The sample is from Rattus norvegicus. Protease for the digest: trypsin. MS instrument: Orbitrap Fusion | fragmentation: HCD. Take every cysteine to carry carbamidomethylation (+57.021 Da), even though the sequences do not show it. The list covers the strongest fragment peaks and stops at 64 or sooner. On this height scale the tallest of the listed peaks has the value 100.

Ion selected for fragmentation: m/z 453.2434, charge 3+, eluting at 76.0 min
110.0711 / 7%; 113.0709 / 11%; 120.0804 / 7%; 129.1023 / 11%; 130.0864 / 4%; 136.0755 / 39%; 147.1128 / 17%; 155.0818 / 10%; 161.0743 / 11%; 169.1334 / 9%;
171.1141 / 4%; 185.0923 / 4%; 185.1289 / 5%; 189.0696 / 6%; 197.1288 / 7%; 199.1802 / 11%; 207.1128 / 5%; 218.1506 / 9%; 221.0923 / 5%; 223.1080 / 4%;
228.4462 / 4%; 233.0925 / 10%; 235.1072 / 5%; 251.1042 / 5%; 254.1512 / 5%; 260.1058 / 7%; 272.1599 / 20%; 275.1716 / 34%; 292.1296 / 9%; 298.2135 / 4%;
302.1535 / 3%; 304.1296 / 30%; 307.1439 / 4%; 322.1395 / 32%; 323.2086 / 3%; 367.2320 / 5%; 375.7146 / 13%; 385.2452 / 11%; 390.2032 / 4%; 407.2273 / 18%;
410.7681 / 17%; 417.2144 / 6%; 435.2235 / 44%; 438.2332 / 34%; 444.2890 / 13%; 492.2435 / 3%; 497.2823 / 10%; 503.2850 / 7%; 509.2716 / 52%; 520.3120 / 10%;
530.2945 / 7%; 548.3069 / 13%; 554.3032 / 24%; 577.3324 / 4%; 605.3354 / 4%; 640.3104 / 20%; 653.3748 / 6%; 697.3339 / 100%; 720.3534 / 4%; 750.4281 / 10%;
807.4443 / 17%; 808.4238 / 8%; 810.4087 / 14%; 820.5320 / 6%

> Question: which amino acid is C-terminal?
Residue: lysine (K).

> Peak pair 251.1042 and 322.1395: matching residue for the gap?
Delta = 71.0353; match: alanine (A) (residue mass 71.0371).

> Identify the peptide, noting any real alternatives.
YSALILGMAYGAK [99%]

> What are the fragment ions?
y1-H2O: 129.1023
y1-NH3: 130.0864
imm. Y: 136.0755
y1: 147.1128
internal GM-CO: 161.0743
internal LG: 171.1141
internal AL: 185.1289
internal GM: 189.0696
internal AY-CO: 207.1128
y2: 218.1506
internal YG: 221.0923
a2: 223.1080
b2-H2O: 233.0925
internal AY: 235.1072
b2: 251.1042
internal SAL-H2O: 254.1512
internal GMA: 260.1058
internal SAL: 272.1599
y3: 275.1716
internal AYG: 292.1296
internal ALI: 298.2135
internal LGM: 302.1535
b3-H2O: 304.1296
b3: 322.1395
internal SALI: 385.2452
a4: 407.2273
b4-H2O: 417.2144
b4: 435.2235
y4: 438.2332
y5-NH3: 492.2435
y5: 509.2716
a5: 520.3120
b5-H2O: 530.2945
b5: 548.3069
y6: 640.3104
y7: 697.3339